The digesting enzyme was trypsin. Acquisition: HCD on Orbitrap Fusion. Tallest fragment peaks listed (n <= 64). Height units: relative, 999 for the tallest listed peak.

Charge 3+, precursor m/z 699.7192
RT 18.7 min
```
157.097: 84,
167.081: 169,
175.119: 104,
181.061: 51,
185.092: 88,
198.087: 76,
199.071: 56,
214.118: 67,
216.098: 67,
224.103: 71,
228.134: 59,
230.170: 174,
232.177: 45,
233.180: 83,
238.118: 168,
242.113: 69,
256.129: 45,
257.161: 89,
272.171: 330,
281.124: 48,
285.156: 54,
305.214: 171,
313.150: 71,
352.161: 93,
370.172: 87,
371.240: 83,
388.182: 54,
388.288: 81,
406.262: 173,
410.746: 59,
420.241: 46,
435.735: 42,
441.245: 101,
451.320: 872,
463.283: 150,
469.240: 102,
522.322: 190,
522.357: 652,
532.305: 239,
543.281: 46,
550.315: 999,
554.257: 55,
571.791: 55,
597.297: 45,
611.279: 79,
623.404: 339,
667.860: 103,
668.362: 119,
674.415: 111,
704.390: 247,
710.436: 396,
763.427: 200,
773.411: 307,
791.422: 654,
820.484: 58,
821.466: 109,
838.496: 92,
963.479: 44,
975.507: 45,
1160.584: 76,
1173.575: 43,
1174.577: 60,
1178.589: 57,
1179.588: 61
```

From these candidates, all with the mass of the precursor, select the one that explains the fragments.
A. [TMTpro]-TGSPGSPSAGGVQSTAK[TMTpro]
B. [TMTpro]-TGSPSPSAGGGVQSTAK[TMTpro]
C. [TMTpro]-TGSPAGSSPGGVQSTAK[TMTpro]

A, that is, [TMTpro]-TGSPGSPSAGGVQSTAK[TMTpro].

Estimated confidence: 0.99
Ion assignments: {"451.320": "y1 +K[TMTpro]", "522.357": "y2 +A", "623.404": "y3 +T", "710.436": "y4 +S", "838.496": "y5 +Q", "406.262": "b1 +[TMTpro]-T", "463.283": "b2 +G", "550.315": "b3 +S", "704.390": "b5 +PG", "791.422": "b6 +S", "975.507": "b8 +PS", "1160.584": "b11 +AGG", "820.484": "y5-H2O", "821.466": "y5-NH3", "410.746": "y5-H2O 2+", "532.305": "b3-H2O", "773.411": "b6-H2O", "522.322": "a3", "763.427": "a6", "157.097": "internal GV", "167.081": "internal SP-H2O", "185.092": "internal SP", "198.087": "internal QS-H2O", "214.118": "internal GGV", "216.098": "internal QS", "224.103": "internal GSP-H2O", "228.134": "internal VQ", "238.118": "internal PSA-H2O", "242.113": "internal GSP", "256.129": "internal PSA", "285.156": "internal GVQ", "313.150": "internal PSAG", "370.172": "internal PSAGG", "388.182": "internal QSTA", "469.240": "internal PSAGGV", "305.214": "whole tag"}